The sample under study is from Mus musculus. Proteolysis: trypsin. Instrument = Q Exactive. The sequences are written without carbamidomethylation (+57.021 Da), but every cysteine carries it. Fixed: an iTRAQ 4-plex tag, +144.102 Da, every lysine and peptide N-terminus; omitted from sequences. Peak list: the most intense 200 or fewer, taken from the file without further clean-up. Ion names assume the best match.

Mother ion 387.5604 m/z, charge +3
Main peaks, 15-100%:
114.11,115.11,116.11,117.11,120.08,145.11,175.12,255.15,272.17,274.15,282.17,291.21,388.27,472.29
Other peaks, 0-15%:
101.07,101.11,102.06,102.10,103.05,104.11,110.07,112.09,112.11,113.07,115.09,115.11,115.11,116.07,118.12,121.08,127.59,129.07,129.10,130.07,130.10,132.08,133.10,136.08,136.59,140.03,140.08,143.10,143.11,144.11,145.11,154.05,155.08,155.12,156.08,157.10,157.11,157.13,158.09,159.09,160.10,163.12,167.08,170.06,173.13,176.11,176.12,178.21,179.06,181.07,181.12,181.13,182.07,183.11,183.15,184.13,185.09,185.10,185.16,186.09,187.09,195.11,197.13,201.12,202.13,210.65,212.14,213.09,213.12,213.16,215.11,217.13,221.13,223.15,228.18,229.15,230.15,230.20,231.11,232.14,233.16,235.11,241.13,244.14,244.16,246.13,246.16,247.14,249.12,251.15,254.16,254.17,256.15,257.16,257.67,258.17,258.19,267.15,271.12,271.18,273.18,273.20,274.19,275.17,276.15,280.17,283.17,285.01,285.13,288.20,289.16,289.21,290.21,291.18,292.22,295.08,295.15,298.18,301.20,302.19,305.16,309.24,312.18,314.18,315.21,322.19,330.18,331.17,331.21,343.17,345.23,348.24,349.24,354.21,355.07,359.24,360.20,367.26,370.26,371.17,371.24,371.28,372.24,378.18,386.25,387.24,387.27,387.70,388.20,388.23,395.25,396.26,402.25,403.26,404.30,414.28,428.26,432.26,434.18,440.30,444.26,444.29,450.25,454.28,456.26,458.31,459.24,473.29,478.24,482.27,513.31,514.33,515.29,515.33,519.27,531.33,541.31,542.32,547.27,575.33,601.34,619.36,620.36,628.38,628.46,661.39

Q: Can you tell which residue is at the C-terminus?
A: R, that is, arginine.

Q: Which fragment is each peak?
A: 175.12 is y1 +R, 272.17 is y2 +P, 136.59 is y2(2+), 371.24 is y3 +V, 472.29 is y4 +T, 619.36 is y5 +F, 256.15 is y6(3+) +F, 282.17 is b1 +H, 395.25 is b2 +L, 542.32 is b3 +F, 157.11 is y1-18, 158.09 is y1-17, 254.16 is y2-18, 255.15 is y2-17, 354.21 is y3-17, 454.28 is y4-18, 601.34 is y5-18, 254.17 is a1, 367.26 is a2, 514.33 is a3, 173.13 is int(TV-28), 183.11 is int(TV-18), 197.13 is int(VP), 201.12 is int(TV), 221.13 is int(FT-28), 231.11 is int(FT-18), 249.12 is int(FT), 280.17 is int(TVP-18), 298.18 is int(TVP), 110.07 is Imm-H, 112.09 is Imm-R-17, 120.08 is Imm-F, 145.11 is intact tag, 114.11 is reporter ion, 115.11 is reporter ion, 115.11 is reporter ion, 115.11 is reporter ion, 116.11 is reporter ion, 117.11 is reporter ion, 118.12 is reporter ion isotope, 121.08 is Imm-F isotope, 176.12 is y1 isotope, 273.18 is y2 isotope, 283.17 is b1 isotope, 372.24 is y3 isotope, 396.26 is b2 isotope, 473.29 is y4 isotope, 515.33 is a3 isotope, 620.36 is y5 isotope

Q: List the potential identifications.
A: {"HLFFTVPR": "firm, 99%"}